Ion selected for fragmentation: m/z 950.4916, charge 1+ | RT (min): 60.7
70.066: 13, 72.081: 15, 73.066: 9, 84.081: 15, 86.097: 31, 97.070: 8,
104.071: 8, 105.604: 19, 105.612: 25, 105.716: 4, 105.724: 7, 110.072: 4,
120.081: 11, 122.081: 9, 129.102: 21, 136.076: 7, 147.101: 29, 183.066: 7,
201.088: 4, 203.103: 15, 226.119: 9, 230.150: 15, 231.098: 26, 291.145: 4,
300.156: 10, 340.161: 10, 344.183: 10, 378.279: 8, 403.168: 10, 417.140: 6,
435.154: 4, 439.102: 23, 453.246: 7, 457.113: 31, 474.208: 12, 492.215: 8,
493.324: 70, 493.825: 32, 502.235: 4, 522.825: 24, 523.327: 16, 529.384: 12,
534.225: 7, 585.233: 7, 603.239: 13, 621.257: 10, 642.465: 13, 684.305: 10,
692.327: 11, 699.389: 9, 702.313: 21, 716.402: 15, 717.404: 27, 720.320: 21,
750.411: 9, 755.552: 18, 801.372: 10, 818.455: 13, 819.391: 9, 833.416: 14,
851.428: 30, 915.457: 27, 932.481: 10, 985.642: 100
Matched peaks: {"851.428": "y8", "300.156": "b3", "534.225": "b5", "621.257": "b6", "720.320": "b7", "819.391": "b8", "833.416": "y8-H2O", "603.239": "b6-H2O", "702.313": "b7-H2O", "801.372": "b8-H2O", "692.327": "a7", "932.481": "p-H2O", "72.081": "V immonium", "86.097": "L/I immonium"}
Candidate: VEASM(+15.99)SVVL - very strong, 99%
Modifications: oxidation on M5; Formula: C40H71N9O15S; Calculated monoisotopic mass: 949.4790 Da; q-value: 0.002; Taxon: Homo sapiens; Order not fixed by the main ion series: E2-A3, S4-M5

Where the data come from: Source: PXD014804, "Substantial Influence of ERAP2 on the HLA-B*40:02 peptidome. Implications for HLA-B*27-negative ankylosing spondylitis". Derived from Homo sapiens. Take into account that no protease digestion was applied to these peptides. Mass spectrometer Q Exactive, fragmentation HCD.